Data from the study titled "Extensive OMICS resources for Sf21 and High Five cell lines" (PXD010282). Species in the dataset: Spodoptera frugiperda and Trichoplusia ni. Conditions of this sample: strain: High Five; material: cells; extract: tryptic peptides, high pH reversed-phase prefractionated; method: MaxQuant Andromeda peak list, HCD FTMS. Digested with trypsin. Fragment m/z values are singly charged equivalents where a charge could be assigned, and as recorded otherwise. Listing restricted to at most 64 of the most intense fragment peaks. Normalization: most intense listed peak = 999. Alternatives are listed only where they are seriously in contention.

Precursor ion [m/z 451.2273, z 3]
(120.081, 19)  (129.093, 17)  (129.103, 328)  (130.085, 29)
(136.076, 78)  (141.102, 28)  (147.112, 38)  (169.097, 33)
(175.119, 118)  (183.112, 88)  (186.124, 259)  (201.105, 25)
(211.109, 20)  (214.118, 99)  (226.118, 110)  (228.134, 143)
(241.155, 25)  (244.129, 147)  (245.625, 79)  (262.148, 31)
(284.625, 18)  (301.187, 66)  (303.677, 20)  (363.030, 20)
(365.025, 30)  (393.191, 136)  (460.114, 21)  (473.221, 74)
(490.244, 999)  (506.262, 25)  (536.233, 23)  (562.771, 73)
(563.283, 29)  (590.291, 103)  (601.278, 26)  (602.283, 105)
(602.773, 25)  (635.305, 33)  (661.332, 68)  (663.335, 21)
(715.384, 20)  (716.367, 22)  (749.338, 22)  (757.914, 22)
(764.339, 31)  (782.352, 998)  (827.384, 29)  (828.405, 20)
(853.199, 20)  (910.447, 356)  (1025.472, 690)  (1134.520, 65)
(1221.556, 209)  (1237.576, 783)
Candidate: INVDKYEPMSR, confident, 99%
Theoretical neutral mass: 1350.6602 Da
Share of listed intensity explained: 67%
Bonds covered: 8 of 10
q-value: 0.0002
Measured neutral mass: 1350.660 Da
Stretches of unproven order: I1-N2, Y6-E7
What each peak is: imm(Y) (136.076) | y1+ (175.119) | int(NV-CO) (186.124) | b2-NH3+ (211.109) | int(NV) (214.118) | b2+ (228.134) | int(DK) (244.129) | y4++ (245.625) | y2+ (262.148) | y3+ (393.191) | y4-NH3+ (473.221) | y4+ (490.244) | int(VDKY) (506.262) | int(DKYE) (536.233) | y9++ (562.771) | y5-H2O+ (601.278) | b6-H2O+ (715.384) | b6-NH3+ (716.367) | y6-H2O+ (764.339) | y6+ (782.352) | y7+ (910.447) | y8+ (1025.472) | y10-NH3+ (1221.556)